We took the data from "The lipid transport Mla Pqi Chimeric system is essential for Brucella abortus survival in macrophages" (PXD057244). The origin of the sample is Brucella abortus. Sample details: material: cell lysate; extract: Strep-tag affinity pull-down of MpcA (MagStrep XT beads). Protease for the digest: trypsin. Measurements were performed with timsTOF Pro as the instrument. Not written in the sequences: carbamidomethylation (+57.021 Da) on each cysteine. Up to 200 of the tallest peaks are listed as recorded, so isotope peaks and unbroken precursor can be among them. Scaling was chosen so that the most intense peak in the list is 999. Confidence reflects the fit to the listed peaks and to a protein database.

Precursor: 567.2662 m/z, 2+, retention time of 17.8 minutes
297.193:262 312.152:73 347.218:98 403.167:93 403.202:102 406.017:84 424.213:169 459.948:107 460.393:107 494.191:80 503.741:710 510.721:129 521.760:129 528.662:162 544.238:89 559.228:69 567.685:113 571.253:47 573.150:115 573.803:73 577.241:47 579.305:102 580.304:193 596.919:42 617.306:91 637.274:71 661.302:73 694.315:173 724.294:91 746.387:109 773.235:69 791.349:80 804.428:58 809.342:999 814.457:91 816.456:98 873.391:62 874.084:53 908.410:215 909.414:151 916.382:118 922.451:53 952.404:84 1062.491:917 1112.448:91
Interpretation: AGPVDDMTTAR
Match confidence: 90%
Competing matches: -
PTMs: none
Precursor mass error: -0.4 ppm
Intensity explained: 37%
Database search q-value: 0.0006
From protein: IolC myo-catabolism protein (BruAb2_0517, Q578J8)
Residues: 508-518
Protein's organism: Brucella abortus
Residues whose order the peaks leave open: G2-P3, D6-R11
Peak assignments:
y6: 694.315
y7 +D: 809.342
y8 +V: 908.410
y10 +GP: 1062.491
y7-18: 791.349
y8+i: 909.414